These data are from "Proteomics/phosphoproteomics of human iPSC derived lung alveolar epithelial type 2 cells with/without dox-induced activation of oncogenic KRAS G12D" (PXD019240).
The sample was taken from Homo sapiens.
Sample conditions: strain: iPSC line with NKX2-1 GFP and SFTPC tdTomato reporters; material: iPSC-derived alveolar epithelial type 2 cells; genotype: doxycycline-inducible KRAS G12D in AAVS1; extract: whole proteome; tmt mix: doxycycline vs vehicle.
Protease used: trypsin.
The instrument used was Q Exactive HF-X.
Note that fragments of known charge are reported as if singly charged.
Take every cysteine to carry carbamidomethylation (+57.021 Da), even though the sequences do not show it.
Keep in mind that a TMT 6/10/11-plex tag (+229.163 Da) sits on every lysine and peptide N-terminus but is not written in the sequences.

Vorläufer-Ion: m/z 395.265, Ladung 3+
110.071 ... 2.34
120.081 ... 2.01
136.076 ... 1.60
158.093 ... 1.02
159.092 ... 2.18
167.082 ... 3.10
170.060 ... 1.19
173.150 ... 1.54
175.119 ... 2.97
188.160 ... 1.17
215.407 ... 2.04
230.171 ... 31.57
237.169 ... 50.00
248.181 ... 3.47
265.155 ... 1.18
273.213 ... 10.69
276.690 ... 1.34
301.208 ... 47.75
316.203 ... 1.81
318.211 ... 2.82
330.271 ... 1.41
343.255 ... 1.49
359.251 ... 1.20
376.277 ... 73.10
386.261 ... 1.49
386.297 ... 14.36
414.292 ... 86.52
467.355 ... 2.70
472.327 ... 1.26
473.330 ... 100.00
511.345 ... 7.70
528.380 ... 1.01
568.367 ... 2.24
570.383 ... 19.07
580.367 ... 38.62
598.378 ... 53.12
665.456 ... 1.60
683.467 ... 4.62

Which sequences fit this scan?
ALPSIPK - high

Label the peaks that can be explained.
* 230.171 = whole tag
* 237.169 = y2 2+
* 273.213 = a1
* 301.208 = b1
* 359.251 = y1-NH3
* 376.277 = y1
* 386.297 = a2
* 414.292 = b2
* 473.330 = y2
* 511.345 = b3
* 570.383 = a4
* 580.367 = b4-H2O
* 598.378 = b4